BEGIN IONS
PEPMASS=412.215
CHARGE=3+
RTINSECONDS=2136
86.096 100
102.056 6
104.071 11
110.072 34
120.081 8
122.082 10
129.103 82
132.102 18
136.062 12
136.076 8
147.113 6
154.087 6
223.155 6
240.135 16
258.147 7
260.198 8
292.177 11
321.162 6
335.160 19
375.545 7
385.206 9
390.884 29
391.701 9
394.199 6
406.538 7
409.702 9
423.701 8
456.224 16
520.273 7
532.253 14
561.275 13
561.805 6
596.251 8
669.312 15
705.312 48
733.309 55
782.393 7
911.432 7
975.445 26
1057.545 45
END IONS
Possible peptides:
1. RYM[Oxidation]EHLEKI, 0.99
Molecular formula: C54H87N15O16S | Calculated monoisotopic mass: 1233.6176 Da | Bonds covered: 5 of 8 | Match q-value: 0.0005 | Protein match: Putative tyrosine carboxypeptidase MATCAP2 (MATCAP2, Q8NCT3) | Location: 497-505 | Taxon: Homo sapiens | Order taken from the database: R1-E4
Fragment assignments: imm L/I at 86.096; imm E at 102.056; imm H at 110.072; y1 at 132.102; imm Y at 136.076; y2 at 260.198; a2 at 292.177; prec-CH4SO 3+ at 390.884; prec-NH3 3+ at 406.538; b6 2+ at 423.701; b4-CH4SO at 532.253; b4 at 596.251; b5-CH4SO at 669.312; a5 at 705.312; b5 at 733.309; b6-CH4SO at 782.393; b7 at 975.445

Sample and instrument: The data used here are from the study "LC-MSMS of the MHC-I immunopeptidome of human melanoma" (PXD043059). Species: Homo sapiens. The sample: extract: MHC class I immunoprecipitated peptides. Keep in mind that nobody digested this sample with a protease before measuring it. Spectra from orbitrap.